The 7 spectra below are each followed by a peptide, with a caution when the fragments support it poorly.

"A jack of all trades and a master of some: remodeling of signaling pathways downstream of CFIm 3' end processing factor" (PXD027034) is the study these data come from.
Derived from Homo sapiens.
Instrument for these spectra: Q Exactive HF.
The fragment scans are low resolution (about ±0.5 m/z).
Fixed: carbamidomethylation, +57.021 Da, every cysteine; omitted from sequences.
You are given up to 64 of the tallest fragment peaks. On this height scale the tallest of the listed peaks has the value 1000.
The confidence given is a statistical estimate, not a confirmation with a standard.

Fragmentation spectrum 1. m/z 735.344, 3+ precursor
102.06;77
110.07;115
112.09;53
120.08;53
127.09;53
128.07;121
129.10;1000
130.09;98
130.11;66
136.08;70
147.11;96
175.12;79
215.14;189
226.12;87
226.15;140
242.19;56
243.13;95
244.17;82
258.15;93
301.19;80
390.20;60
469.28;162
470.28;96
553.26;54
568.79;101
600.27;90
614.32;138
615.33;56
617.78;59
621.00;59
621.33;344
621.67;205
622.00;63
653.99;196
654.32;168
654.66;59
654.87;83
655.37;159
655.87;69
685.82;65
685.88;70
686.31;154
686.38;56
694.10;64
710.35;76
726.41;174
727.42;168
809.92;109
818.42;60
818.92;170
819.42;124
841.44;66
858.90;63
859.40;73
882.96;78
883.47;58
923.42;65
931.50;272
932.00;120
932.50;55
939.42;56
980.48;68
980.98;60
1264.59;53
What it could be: no confident match
Measured neutral mass: 2203.010 Da

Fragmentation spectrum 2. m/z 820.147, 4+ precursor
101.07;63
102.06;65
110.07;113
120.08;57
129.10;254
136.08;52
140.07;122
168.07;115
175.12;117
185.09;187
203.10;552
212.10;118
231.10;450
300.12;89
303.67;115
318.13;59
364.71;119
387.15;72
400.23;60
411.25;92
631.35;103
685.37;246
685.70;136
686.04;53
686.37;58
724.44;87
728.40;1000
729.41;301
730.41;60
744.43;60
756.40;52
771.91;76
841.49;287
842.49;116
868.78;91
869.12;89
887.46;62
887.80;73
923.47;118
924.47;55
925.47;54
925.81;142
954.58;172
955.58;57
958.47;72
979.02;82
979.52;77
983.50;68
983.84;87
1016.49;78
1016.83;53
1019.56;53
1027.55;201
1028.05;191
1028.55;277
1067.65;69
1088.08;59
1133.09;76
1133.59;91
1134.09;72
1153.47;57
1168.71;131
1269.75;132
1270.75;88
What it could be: unassigned
Measured neutral mass: 3276.559 Da

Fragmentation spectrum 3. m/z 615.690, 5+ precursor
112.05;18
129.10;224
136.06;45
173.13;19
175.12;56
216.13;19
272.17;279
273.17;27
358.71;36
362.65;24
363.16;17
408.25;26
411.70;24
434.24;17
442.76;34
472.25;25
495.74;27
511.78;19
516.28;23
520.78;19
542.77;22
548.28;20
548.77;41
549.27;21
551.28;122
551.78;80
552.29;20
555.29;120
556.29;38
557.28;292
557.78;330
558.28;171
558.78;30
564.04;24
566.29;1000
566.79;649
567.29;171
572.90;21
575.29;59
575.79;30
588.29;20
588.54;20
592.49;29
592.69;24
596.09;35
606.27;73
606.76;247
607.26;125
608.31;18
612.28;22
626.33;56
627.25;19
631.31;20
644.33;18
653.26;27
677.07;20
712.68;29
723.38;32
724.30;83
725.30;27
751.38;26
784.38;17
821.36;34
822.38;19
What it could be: no peptide assigned
Measured neutral mass: 3073.414 Da

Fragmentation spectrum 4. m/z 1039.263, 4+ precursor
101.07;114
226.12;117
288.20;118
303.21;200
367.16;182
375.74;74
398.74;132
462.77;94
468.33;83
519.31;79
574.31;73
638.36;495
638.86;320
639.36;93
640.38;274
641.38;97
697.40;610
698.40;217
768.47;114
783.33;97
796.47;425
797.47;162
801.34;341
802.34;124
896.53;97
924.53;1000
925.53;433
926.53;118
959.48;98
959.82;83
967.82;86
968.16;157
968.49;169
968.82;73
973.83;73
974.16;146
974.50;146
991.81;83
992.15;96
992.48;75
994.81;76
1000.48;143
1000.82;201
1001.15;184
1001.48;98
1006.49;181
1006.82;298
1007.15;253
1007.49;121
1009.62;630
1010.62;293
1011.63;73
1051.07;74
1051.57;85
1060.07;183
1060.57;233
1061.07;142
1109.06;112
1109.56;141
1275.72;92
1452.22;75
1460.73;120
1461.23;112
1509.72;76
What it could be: none found
Measured neutral mass: 4153.023 Da

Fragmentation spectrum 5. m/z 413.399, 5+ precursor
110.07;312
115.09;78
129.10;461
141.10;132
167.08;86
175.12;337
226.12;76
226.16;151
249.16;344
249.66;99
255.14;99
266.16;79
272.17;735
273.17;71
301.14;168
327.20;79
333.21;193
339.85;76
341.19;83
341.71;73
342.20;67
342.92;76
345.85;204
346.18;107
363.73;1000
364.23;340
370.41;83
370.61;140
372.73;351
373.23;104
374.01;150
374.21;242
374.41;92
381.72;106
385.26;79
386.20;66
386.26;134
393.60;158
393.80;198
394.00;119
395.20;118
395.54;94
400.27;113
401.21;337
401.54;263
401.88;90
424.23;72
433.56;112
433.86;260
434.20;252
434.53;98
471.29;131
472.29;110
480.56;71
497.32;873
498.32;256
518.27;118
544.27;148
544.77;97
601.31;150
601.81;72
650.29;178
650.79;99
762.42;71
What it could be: no peptide assigned
Measured neutral mass: 2061.959 Da

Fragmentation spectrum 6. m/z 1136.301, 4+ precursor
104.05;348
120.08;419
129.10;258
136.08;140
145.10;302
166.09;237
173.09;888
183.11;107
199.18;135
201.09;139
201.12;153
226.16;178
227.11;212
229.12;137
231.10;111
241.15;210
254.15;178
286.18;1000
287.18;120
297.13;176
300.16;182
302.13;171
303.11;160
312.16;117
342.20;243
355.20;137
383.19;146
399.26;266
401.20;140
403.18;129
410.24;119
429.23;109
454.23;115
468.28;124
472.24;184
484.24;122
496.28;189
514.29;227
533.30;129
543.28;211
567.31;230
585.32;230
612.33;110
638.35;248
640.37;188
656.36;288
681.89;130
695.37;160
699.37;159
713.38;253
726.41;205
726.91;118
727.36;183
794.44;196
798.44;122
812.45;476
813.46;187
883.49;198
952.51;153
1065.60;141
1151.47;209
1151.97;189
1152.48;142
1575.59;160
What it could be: not identified
Measured neutral mass: 4541.175 Da

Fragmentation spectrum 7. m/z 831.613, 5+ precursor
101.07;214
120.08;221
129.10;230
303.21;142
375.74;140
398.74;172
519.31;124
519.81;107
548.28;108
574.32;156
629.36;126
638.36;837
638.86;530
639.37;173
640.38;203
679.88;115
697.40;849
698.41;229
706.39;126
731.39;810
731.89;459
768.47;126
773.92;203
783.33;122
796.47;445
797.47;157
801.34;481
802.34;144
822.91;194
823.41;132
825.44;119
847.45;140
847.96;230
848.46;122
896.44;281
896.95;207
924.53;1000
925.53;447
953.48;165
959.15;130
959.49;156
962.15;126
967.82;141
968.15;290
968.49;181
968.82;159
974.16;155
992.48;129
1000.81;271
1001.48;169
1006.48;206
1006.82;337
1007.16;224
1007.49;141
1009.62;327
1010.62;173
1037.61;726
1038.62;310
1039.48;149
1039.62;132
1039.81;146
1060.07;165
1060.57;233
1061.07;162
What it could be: unassigned
Measured neutral mass: 4153.029 Da